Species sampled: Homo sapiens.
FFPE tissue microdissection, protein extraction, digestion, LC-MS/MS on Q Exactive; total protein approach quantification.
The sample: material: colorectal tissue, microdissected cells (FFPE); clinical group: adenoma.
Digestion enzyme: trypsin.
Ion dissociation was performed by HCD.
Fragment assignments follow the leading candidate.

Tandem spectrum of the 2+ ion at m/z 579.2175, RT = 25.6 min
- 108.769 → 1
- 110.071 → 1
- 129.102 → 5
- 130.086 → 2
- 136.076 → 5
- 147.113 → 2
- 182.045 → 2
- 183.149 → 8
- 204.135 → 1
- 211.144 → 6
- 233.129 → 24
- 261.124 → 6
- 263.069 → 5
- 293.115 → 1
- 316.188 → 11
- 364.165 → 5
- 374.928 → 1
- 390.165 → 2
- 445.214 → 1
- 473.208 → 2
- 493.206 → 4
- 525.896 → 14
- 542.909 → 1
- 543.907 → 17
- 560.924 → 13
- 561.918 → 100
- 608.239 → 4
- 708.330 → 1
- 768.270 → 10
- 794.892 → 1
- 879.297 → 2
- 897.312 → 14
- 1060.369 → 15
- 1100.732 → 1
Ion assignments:
- y1-H2O, 129.102
- y1-NH3, 130.086
- immonium Y, 136.076
- y1, 147.113
- y2, 204.135
- a2, 233.129
- b2, 261.124
- y3, 364.165
- b3, 390.165
- y4, 493.206
- y5, 608.239
- y6, 768.270
- y7-H2O, 879.297
- y7, 897.312
- y8, 1060.369
First choice: PYEC[Carbamidomethyl]DEC[Carbamidomethyl]GK (80%) or PYEC[Carbamidomethyl]DQ[Deamidated]C[Carbamidomethyl]GK (5%)
More than one peptide fits the precursor and some of the fragments.